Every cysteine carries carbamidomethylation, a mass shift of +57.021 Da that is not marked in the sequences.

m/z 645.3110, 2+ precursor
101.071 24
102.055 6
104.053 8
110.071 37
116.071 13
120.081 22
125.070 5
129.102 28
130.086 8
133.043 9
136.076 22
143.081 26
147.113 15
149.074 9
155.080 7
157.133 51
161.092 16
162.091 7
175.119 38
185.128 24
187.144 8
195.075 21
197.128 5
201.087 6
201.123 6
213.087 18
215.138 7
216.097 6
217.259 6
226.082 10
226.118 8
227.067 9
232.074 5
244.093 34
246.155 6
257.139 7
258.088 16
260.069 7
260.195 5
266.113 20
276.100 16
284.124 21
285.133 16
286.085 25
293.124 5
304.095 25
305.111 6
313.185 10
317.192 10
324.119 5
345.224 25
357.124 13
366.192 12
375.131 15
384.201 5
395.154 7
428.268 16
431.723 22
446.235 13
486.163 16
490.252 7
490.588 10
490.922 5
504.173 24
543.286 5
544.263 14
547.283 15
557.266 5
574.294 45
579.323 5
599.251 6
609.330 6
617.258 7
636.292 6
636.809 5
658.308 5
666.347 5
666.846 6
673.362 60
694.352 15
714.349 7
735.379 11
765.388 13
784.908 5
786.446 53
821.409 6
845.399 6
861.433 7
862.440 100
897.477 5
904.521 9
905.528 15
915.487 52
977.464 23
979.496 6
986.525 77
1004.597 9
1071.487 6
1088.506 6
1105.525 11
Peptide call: (ac)-TCAELVQEAAR (0.85)
Calculated monoisotopic mass: 1288.6082 Da
Intensity explained: 36%
Bonds covered: 9 of 10
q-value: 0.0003
Order taken from the database: T1-C2
Fragment annotation:
y1 175.119
y2 246.155
y3 317.192
y4 446.235
y5 574.294
y6 673.362
y7 786.446
y8 915.487
y9 986.525
b2 304.095
b3 375.131
b4 504.173
b5 617.258
y5-NH3 557.266
y8-H2O 897.477
b2-H2O 286.085
b3-H2O 357.124
b4-H2O 486.163
b5-H2O 599.251
a1 116.071
a2 276.100
immonium Q 101.071
immonium E 102.055
immonium C(cam) 133.043

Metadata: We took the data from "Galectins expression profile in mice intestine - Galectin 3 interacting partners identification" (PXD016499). Species: Mus musculus. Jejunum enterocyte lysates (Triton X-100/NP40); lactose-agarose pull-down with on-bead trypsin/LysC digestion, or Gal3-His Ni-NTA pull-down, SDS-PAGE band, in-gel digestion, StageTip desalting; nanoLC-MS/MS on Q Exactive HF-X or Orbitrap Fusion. Protease used: trypsin. Ions fragmented via HCD.